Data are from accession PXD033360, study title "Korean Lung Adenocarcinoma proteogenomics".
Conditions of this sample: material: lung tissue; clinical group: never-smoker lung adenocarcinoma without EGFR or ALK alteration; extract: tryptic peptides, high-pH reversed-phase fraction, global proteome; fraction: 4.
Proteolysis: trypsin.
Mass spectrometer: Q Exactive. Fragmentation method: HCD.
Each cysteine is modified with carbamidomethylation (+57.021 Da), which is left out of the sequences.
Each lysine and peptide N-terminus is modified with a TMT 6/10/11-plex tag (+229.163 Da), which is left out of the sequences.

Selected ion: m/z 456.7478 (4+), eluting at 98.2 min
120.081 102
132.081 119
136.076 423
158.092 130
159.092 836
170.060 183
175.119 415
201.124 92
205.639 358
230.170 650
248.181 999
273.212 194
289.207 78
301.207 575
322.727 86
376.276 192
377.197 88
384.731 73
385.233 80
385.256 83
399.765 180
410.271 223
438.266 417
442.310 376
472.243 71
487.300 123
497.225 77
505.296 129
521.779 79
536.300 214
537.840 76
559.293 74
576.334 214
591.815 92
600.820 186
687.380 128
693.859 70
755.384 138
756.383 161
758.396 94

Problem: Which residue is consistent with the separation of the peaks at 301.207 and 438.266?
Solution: The residue mass of histidine (H) is 137.059, which matches the gap of 137.059.

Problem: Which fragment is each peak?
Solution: 175.119 y1; 487.300 y4; 687.380 y6; 536.300 y9 2+; 600.820 y10 2+; 693.859 y11 2+; 301.207 b1; 438.266 b2; 377.197 b4 2+; 158.092 y1-NH3; 591.815 y10-H2O 2+; 273.212 a1; 410.271 a2; 159.092 immonium W; 230.170 cleaved tag

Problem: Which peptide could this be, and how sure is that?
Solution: AHWEVERAELQAR, firm, 99%

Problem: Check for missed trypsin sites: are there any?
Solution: Cleavage was missed after R7, for a total of 1.